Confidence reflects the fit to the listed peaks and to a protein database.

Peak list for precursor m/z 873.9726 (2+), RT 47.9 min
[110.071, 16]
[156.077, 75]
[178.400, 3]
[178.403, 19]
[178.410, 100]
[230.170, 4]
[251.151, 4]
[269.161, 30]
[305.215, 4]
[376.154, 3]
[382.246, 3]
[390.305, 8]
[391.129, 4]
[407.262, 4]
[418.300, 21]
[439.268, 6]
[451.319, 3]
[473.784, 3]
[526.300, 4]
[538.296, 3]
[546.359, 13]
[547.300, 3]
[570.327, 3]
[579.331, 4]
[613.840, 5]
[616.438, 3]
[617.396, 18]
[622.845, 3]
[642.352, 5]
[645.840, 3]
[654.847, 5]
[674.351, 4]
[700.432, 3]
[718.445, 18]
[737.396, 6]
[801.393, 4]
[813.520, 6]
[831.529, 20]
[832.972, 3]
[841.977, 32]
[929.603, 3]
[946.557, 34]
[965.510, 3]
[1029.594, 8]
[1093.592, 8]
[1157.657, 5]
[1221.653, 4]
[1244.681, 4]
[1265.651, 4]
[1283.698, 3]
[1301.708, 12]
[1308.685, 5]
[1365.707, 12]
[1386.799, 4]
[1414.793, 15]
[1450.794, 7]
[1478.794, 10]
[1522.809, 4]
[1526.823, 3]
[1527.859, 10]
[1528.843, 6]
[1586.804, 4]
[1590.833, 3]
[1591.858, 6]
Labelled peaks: Imm-H (110.07), y1 (156.08), y2-H2O (251.15), y2 (269.16), tag ion (305.22), int. LDM(ox) (376.15), y3 (382.25), a1 (390.31), int. DM(ox)Q (391.13), b1 (418.30), y4 (439.27), y5 (526.30), b2 (546.36), b3 (617.40), b4-H2O (700.43), b4 (718.45), y7-CH4SO (737.40), y7 (801.39), b5-H2O (813.52), b5 (831.53), precursor-CH4SO++ (841.98), b6 (946.56), y9-CH4SO (965.51), b7-CH4SO (1029.59), b7 (1093.59), b8-CH4SO (1157.66), b8 (1221.65), b9-CH4SO (1244.68), y12-CH4SO (1265.65), b10-CH4SO (1301.71), b9 (1308.69), b10 (1365.71), b11-CH4SO (1414.79), a11 (1450.79), b11 (1478.79)
Assignment: (tmtpro)-LQATLDM(ox)QSGIIH
Posterior probability: 0.99
Modified residues: a TMTpro tag on the N-terminus and oxidation on M7
Formula: C69[13C]7H128N18[15N]2O24S
Error: -0.0 ppm
Intensity explained: 66%
Bonds covered: 12 of 12
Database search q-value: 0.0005
Protein match: 26S proteasome non-ATPase regulatory subunit 11 (PSMD11, O00231)
Organism: Homo sapiens
Specificity: one end was not made by the enzyme
Order not shown by the fragments: none

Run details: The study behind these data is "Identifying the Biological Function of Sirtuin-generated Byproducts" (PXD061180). The sample originates from Homo sapiens. Recorded for this sample: strain: HCT116; material: cell lysate; extract: soluble fraction after 48-58 °C heat gradient; multiplexed treatments: water control, O-acetyl-ADP-ribose, ADP-ribose, nicotinamide, NAD, AMP (1 mM each). The proteins were cleaved with trypsin. Instrument: Orbitrap Fusion Lumos (fragmentation by HCD).